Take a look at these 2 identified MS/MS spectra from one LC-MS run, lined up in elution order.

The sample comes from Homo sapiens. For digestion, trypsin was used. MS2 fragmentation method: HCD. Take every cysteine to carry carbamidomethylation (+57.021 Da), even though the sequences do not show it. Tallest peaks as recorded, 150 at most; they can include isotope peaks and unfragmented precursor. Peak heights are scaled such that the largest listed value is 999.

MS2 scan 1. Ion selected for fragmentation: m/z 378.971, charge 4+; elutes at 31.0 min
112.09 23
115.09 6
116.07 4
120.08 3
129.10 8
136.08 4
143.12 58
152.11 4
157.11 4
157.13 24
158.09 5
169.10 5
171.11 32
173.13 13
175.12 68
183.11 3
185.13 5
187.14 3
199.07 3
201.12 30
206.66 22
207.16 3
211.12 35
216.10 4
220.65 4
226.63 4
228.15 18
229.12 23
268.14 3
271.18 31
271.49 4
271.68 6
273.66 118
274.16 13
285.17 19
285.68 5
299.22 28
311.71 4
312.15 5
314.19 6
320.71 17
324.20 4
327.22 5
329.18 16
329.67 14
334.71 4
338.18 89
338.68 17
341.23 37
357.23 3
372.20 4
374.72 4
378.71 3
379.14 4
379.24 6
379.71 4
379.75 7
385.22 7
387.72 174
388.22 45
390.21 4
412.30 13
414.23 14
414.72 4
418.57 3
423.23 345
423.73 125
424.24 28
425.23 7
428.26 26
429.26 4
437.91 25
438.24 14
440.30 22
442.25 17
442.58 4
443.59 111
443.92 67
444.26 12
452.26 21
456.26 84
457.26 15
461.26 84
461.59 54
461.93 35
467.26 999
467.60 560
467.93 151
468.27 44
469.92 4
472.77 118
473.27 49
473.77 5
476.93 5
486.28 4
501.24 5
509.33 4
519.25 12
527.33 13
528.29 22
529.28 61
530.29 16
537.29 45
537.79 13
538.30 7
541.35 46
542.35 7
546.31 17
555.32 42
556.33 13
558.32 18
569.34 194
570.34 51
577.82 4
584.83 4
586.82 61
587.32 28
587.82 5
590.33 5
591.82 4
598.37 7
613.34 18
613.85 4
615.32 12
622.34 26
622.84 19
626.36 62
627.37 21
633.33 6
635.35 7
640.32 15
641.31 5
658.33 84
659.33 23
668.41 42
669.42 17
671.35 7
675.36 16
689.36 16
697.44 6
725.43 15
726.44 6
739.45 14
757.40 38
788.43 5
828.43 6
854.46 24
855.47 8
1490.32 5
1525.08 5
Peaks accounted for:
| m/z | ion |
|---|---|
| 175.12 | y1 |
| 546.31 | y4 |
| 273.66 | y4^2+ |
| 675.36 | y5 |
| 338.18 | y5^2+ |
| 387.72 | y6^2+ |
| 423.23 | y7^2+ |
| 472.77 | y8^2+ |
| 537.29 | y9^2+ |
| 586.82 | y10^2+ |
| 443.59 | y11^3+ |
| 467.26 | y12^3+ |
| 185.13 | b2 |
| 341.23 | b3 |
| 440.30 | b4 |
| 220.65 | b4^2+ |
| 569.34 | b5 |
| 285.17 | b5^2+ |
| 668.41 | b6 |
| 334.71 | b6^2+ |
| 739.45 | b7 |
| 157.11 | y1-18 |
| 158.09 | y1-17 |
| 314.19 | y2-17 |
| 442.25 | y3-17 |
| 529.28 | y4-17 |
| 658.33 | y5-17 |
| 329.18 | y5-18^2+ |
| 757.40 | y6-17 |
| 828.43 | y7-17 |
| 414.23 | y7-18^2+ |
| 414.72 | y7-17^2+ |
| 528.29 | y9-18^2+ |
| 577.82 | y10-18^2+ |
| 324.20 | b3-17 |
| 157.13 | a2 |
| 412.30 | a4 |
| 541.35 | a5 |
| 374.72 | parent-17^4+ |
| 143.12 | internal VA-28 |
| 171.11 | internal VA |
| 201.12 | internal VE-28 |
| 216.10 | internal SQ |
| 228.15 | internal AR |
| 229.12 | internal VE |
| 327.22 | internal ARV |
| 372.20 | internal SQR |
| 385.22 | internal RVE |
| 456.26 | internal ARVE |
| 501.24 | internal ESQR |
| 112.09 | Imm-R-17 |
| 274.16 | y4^2+ M+1 |
| 285.68 | b5^2+ M+1 |
| 338.68 | y5^2+ M+1 |
| 388.22 | y6^2+ M+1 |
| 423.73 | y7^2+ M+1 |
| 424.24 | y7^2+ M+2 |
| 443.92 | y11^3+ M+1 |
| 444.26 | y11^3+ M+2 |
| 457.26 | internal ARVE M+1 |
| 467.60 | y12^3+ M+1 |
| 467.93 | y12^3+ M+2 |
| 468.27 | y12^3+ M+3 |
| 473.27 | y8^2+ M+1 |
| 473.77 | y8^2+ M+2 |
| 530.29 | y4-17 M+1 |
| 537.79 | y9^2+ M+1 |
| 538.30 | y9^2+ M+2 |
| 542.35 | a5 M+1 |
| 570.34 | b5 M+1 |
| 587.32 | y10^2+ M+1 |
| 587.82 | y10^2+ M+2 |
| 659.33 | y5-17 M+1 |
| 669.42 | b6 M+1 |
Putative peptide: LARVEVAVESQRR 0.99
Chemical formula: C63H113N23O20 | Protein's organism: Homo sapiens | Neutral mass: 1511.855 Da

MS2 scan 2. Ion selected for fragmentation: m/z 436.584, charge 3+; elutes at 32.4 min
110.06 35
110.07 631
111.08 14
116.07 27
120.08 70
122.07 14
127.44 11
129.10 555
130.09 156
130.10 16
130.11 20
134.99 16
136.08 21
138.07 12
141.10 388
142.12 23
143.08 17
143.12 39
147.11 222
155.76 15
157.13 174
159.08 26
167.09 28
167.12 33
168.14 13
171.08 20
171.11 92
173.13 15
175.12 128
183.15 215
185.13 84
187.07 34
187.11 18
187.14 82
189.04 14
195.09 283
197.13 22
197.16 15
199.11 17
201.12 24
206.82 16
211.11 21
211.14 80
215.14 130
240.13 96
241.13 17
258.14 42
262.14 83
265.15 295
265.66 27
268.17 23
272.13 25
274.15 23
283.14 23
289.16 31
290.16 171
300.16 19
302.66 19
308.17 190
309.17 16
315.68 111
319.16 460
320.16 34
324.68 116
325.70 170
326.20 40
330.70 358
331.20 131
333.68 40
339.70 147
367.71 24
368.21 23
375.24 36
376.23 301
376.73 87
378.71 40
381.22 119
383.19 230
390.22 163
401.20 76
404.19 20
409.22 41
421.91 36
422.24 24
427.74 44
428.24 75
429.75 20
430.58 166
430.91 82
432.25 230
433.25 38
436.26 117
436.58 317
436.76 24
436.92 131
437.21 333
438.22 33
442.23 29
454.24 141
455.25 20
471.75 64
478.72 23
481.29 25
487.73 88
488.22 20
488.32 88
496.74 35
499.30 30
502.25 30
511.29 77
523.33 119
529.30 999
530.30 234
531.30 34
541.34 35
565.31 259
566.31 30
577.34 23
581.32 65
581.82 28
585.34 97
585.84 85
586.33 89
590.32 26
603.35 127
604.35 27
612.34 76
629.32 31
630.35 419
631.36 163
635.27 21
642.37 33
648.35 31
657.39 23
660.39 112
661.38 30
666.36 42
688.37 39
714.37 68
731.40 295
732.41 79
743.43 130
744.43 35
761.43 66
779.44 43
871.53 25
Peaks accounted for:
| m/z | ion |
|---|---|
| 147.11 | y1 |
| 262.14 | y2 |
| 319.16 | y3 |
| 432.25 | y4 |
| 529.30 | y5 |
| 265.15 | y5^2+ |
| 630.35 | y6 |
| 315.68 | y6^2+ |
| 743.43 | y7 |
| 195.09 | b2 |
| 308.17 | b3 |
| 565.31 | b5 |
| 339.70 | b6^2+ |
| 779.44 | b7 |
| 390.22 | b7^2+ |
| 581.32 | b11^2+ |
| 129.10 | y1-18 |
| 130.09 | y1-17 |
| 511.29 | y5-18 |
| 612.34 | y6-18 |
| 290.16 | b3-18 |
| 274.15 | b5-18^2+ |
| 660.39 | b6-18 |
| 330.70 | b6-18^2+ |
| 761.43 | b7-18 |
| 381.22 | b7-18^2+ |
| 429.75 | b8-18^2+ |
| 167.09 | a2 |
| 430.58 | parent-18^3+ |
| 436.58 | parent^3+ |
| 143.12 | internal GL-28 |
| 171.11 | internal GL |
| 183.15 | internal PI-28 |
| 187.14 | internal LT-28 |
| 197.13 | internal LT-18 |
| 199.11 | internal TP |
| 211.14 | internal PI |
| 215.14 | internal LT |
| 240.13 | internal EK-18 |
| 258.14 | internal EK |
| 268.17 | internal PIG |
| 300.16 | internal GLE |
| 383.19 | internal PIGD |
| 110.07 | Imm-H |
| 111.08 | Imm-H M+1 |
| 130.11 | y1-18 M+1 |
| 265.66 | y5^2+ M+1 |
| 309.17 | b3 M+1 |
| 320.16 | y3 M+1 |
| 331.20 | b6-18^2+ M+1 |
| 430.91 | parent-18^3+ M+1 |
| 433.25 | y4 M+1 |
| 436.92 | parent^3+ M+1 |
| 530.30 | y5 M+1 |
| 531.30 | y5 M+2 |
| 566.31 | b5 M+1 |
| 581.82 | b11^2+ M+1 |
| 661.38 | b6-18 M+1 |
| 744.43 | y7 M+1 |
Putative peptide: HGLEKLTPIGDK 0.99
Chemical formula: C58H98N16O18 | Protein's organism: Homo sapiens | Neutral mass: 1306.730 Da